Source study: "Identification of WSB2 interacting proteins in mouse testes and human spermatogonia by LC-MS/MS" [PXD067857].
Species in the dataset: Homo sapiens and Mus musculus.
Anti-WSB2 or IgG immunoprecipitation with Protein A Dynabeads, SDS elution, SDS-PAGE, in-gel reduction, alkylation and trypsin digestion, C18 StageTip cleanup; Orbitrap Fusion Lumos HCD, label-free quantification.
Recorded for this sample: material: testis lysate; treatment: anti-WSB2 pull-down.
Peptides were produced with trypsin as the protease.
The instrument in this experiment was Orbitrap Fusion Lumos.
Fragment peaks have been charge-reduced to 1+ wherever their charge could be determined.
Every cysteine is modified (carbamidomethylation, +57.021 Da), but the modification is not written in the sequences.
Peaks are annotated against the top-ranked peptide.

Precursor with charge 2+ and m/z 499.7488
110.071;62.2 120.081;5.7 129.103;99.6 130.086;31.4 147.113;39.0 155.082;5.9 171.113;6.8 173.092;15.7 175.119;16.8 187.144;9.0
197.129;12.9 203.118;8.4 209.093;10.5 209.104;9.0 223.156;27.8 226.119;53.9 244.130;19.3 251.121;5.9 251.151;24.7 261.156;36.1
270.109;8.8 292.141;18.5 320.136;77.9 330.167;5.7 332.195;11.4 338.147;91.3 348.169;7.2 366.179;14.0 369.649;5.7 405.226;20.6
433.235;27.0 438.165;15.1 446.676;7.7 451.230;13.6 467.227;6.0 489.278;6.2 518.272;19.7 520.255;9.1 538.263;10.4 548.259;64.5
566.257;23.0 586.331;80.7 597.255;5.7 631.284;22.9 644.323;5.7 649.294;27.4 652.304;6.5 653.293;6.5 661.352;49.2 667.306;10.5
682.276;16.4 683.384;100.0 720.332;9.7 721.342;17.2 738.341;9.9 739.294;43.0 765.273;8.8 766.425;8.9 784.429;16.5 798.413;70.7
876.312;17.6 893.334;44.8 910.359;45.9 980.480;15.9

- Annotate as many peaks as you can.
  - y1 +K, 147.113
- y2 +N, 261.156
- y3 +A, 332.195
- y6 +IDT, 661.352
- y7 +H, 798.413
- b3 +EAH, 338.147
- b4 +I, 451.230
- b4++, 226.119
- b5 +D, 566.257
- b6 +T, 667.306
- b7 +A, 738.341
- y1-H2O, 129.103
- y1-NH3, 130.086
- y2-NH3, 244.130
- y6-NH3, 644.323
- b3-H2O, 320.136
- b6-H2O, 649.294
- b7-H2O, 720.332
- a2, 173.092
- a5, 538.263
- internal-AH, 209.104
- internal-HI-CO, 223.156
- internal-HI, 251.151
- internal-IDT, 330.167
- internal-HID, 366.179
- internal-HIDT, 467.227
- immonium H, 110.071

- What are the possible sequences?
  EAHIDTANK
Confidence: high, 99%
Close rivals: none in contention

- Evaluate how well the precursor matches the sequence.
  Error in ppm: +0.2 (calculated m/z 499.7487).

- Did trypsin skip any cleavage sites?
  There are none.

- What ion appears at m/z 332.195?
  mz=332.195; ion=y3; description=the last 3 residues (ANK), charge 1+